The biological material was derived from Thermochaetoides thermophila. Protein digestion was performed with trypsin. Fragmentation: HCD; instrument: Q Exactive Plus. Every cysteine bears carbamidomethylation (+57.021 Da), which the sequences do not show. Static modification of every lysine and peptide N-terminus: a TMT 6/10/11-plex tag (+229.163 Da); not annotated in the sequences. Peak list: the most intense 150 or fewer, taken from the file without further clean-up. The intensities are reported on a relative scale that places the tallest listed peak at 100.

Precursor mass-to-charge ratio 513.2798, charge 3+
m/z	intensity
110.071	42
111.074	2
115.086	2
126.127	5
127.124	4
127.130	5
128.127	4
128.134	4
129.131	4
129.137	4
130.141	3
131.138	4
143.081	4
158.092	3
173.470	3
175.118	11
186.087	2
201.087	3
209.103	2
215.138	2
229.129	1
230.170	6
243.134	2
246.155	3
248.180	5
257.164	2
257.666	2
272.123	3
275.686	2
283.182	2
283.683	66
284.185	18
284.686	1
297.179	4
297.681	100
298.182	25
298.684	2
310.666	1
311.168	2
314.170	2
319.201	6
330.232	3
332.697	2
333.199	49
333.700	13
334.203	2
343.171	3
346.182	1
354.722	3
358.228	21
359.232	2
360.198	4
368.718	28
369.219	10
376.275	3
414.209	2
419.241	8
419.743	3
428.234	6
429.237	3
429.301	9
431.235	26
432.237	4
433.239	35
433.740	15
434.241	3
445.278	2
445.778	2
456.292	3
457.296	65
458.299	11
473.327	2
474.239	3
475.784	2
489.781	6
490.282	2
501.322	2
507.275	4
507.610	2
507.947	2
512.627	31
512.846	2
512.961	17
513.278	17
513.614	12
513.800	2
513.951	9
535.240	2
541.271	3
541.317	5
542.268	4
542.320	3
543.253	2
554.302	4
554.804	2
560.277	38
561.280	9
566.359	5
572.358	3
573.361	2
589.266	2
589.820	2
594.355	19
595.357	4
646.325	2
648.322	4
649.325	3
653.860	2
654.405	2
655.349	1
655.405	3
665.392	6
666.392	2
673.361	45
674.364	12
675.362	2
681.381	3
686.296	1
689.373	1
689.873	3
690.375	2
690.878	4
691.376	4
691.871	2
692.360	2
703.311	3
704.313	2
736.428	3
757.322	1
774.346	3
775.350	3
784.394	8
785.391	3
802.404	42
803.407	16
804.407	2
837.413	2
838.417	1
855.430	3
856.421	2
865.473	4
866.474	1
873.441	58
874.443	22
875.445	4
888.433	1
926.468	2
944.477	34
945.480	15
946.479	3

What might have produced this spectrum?
QVHAAELEANAR 99%

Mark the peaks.
* 175.118 = y1
* 246.155 = y2
* 360.198 = y3
* 431.235 = y4
* 560.277 = y5
* 673.361 = y6
* 802.404 = y7
* 873.441 = y8
* 944.477 = y9
* 541.271 = y10++
* 358.228 = b1
* 457.296 = b2
* 594.355 = b3
* 297.681 = b3++
* 665.392 = b4
* 333.199 = b4++
* 736.428 = b5
* 368.718 = b5++
* 865.473 = b6
* 433.239 = b6++
* 489.781 = b7++
* 554.302 = b8++
* 589.820 = b9++
* 158.092 = y1-NH3
* 229.129 = y2-NH3
* 343.171 = y3-NH3
* 414.209 = y4-NH3
* 542.268 = y5-H2O
* 543.253 = y5-NH3
* 655.349 = y6-H2O
* 784.394 = y7-H2O
* 855.430 = y8-H2O
* 856.421 = y8-NH3
* 926.468 = y9-H2O
* 330.232 = a1
* 429.301 = a2
* 566.359 = a3
* 507.275 = precursor-H2O+++
* 513.278 = precursor+++
* 115.086 = int. AA-CO
* 143.081 = int. AA
* 186.087 = int. AN
* 201.087 = int. AE
* 209.103 = int. HA
* 215.138 = int. EL-CO
* 243.134 = int. EL
* 272.123 = int. AAE
* 314.170 = int. AEL
* 110.071 = imm H
* 230.170 = whole tag
* 126.127 = reporter ion
* 127.124 = reporter ion
* 127.130 = reporter ion
* 128.127 = reporter ion
* 128.134 = reporter ion
* 129.131 = reporter ion
* 129.137 = reporter ion
* 130.141 = reporter ion
* 131.138 = reporter ion
* 111.074 = imm H isotope
* 298.182 = b3++ isotope
* 298.684 = b3++ 2nd isotope
* 333.700 = b4++ isotope
* 334.203 = b4++ 2nd isotope
* 359.232 = b1 isotope
* 369.219 = b5++ isotope
* 432.237 = y4 isotope
* 433.740 = b6++ isotope
* 434.241 = b6++ 2nd isotope
* 458.299 = b2 isotope
* 490.282 = b7++ isotope
* 507.610 = precursor-H2O+++ isotope
* 507.947 = precursor-H2O+++ 2nd isotope
* 513.614 = precursor+++ isotope
* 513.951 = precursor+++ 2nd isotope
* 554.804 = b8++ isotope
* 561.280 = y5 isotope
* 595.357 = b3 isotope
* 666.392 = b4 isotope
* 674.364 = y6 isotope
* 675.362 = y6 2nd isotope
* 785.391 = y7-H2O isotope
* 803.407 = y7 isotope
* 804.407 = y7 2nd isotope
* 866.474 = b6 isotope
* 874.443 = y8 isotope
* 875.445 = y8 2nd isotope
* 945.480 = y9 isotope
* 946.479 = y9 2nd isotope

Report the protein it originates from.
DNA replication licensing factor MCM5 (CTHT_0028550, G0S7R5, Chaetomium thermophilum), residues 556 to 567.

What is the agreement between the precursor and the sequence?
m/z calculated: 513.2810. Resulting error: -2.3 ppm.

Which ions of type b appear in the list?
b1, b2, b3, b4, b5, b6, b7, b8 and b9.

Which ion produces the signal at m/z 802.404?
At m/z 802.404: y7, corresponding to the last 7 residues (ELEANAR), charge 1+.